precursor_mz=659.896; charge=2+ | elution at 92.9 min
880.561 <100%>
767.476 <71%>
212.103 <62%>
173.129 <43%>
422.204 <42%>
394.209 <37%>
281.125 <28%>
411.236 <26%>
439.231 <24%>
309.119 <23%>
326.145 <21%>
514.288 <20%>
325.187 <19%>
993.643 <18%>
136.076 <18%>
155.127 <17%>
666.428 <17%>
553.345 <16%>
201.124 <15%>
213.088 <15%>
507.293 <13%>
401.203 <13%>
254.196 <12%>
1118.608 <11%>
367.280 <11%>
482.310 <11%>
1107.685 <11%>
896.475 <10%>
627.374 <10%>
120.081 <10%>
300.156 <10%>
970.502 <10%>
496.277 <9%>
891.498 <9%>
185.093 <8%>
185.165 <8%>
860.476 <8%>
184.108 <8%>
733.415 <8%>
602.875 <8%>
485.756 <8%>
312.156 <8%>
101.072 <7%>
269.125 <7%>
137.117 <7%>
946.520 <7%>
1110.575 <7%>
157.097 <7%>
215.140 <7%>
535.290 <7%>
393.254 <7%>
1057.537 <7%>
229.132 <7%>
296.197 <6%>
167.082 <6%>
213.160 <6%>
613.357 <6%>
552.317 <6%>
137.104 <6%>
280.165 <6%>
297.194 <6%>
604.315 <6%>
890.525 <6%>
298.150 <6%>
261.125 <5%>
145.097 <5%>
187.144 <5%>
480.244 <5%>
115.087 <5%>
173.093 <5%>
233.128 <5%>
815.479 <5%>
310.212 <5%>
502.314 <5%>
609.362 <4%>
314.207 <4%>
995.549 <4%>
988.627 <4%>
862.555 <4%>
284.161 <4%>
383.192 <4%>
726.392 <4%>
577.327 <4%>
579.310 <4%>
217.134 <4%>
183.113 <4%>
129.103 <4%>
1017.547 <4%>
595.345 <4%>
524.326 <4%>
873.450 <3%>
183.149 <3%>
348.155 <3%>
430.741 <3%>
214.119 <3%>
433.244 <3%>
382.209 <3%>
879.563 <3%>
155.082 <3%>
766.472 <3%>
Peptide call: GGPNIITLADIVK[Label:13C(6)15N(2)]
How sure: 0.99
Runners-up: none found
Modified residues: a heavy SILAC label on K13; Formula: C53[13C]6H103N13[15N]2O18; Share of listed intensity explained: 54%; Cleavages seen: 11 of 12; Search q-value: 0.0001; Residues whose order the peaks leave open: none
Peak labels:
155.127  y1
254.196  y2
367.280  y3
482.310  y4
553.345  y5
666.428  y6
767.476  y7
880.561  y8
993.643  y9
1107.685  y10
602.875  y11++
212.103  b3
326.145  b4
439.231  b5
552.317  b6
137.117  y1-H2O
862.555  y8-H2O
309.119  b4-NH3
422.204  b5-NH3
535.290  b6-NH3
184.108  a3
298.150  a4
411.236  a5
155.082  int GP
185.165  int IV-CO
187.144  int IT-CO
213.160  int IV
215.140  int IT
269.125  int GPN
300.156  int LAD
325.187  int PNI
382.209  int GPNI
401.203  int TLAD

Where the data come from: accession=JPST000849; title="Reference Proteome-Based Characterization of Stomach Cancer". Origin (species): Homo sapiens. enzyme=trypsin. How were the spectra acquired? On Q Exactive, using HCD.